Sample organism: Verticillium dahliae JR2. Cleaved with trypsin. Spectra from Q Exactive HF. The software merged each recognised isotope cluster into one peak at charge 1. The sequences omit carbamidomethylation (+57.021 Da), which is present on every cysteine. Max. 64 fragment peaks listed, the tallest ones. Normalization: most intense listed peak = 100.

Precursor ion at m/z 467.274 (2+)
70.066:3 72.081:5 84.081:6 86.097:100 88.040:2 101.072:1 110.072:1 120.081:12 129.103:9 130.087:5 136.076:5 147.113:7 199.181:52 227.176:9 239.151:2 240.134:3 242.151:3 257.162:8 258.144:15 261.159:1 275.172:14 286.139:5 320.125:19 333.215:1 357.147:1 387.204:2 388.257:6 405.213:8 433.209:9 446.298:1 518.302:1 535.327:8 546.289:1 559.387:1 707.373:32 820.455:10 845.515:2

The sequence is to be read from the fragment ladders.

Taking the precursor at m/z 467.274 with its charge of 2+, we get a neutral mass of 932.533 Da.

y series (read from the C-terminus; start 19.018, water plus a proton):
y1 147.113: +128.095 = K
y2 275.172: +128.059 = Q
y3 388.257: +113.085 = L/I
y4 535.327: +147.070 = F
y6 707.373: +172.046 = a gap that could be D + G
y7 820.455: +113.082 = L/I
Remaining mass between the last y ion and MH+: 113.09 = L/I

b ions read from the N-terminal end; the starting point is a proton (1.007):
b2 227.176: +226.169 = perhaps L/I + L/I
b? 546.289: +319.113 = residues left unassigned
Mass difference, last b ion to MH+ minus H2O: 369.24 = residues left unassigned

Result: LL(172.046 Da)FLQK, incomplete where a mass is shown. Each L may be isoleucine.

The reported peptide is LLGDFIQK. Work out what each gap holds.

GD weighs 172.048, for the gap of 172.046.
Whole peptide: calculated 932.533 Da, measured 932.533.

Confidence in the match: confident, 99%
Peak identities: 84.081 Imm-K-NH3, 86.097 Imm-L/I, 88.040 Imm-D, 101.072 Imm-Q, 120.081 Imm-F, 129.103 y1-H2O, 130.087 y1-NH3, 147.113 y1, 199.181 a2, 227.176 b2, 242.151 internal-IQ, 257.162 y2-H2O, 258.144 y2-NH3, 261.159 internal-FI, 275.172 y2, 286.139 internal-LGD, 320.125 internal-GDF, 388.257 y3, 433.209 internal-LGDF, 518.302 y4-NH3, 535.327 y4, 546.289 b5, 707.373 y6, 820.455 y7